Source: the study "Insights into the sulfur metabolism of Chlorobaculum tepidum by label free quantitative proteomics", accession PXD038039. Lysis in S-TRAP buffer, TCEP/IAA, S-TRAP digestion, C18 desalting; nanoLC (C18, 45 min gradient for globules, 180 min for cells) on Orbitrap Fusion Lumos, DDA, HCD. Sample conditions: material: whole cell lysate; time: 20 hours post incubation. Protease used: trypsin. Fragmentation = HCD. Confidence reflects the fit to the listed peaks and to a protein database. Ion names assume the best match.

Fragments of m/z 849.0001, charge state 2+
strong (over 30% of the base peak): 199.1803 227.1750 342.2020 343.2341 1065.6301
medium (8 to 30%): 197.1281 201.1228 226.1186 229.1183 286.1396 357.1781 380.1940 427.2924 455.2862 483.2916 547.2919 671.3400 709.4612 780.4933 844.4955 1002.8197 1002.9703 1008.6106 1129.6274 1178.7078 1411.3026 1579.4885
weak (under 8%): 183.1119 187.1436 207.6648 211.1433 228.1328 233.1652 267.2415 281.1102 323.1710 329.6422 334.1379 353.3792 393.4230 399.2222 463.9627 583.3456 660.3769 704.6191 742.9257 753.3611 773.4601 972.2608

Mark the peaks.
internal-PV at 197.1281; a2 at 199.1803; internal-LD-CO at 201.1228; b2 at 227.1750; internal-LD at 229.1183; internal-LGD at 286.1396; b3 at 342.2020; y3 at 343.2341; internal-GDLA at 357.1781; internal-DLLG at 399.2222; a4 at 427.2924; b4 at 455.2862; y5-CH4SO at 483.2916; y5 at 547.2919; y6 at 660.3769; y7-CH4SO at 709.4612; y7 at 773.4601; y8-CH4SO at 780.4933; y8 at 844.4955; y10-CH4SO at 1008.6106; y11-CH4SO at 1065.6301; y11 at 1129.6274; y12-CH4SO at 1178.7078

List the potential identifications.
LLDLLGDLALLGM[Oxidation]PVK, probability 99%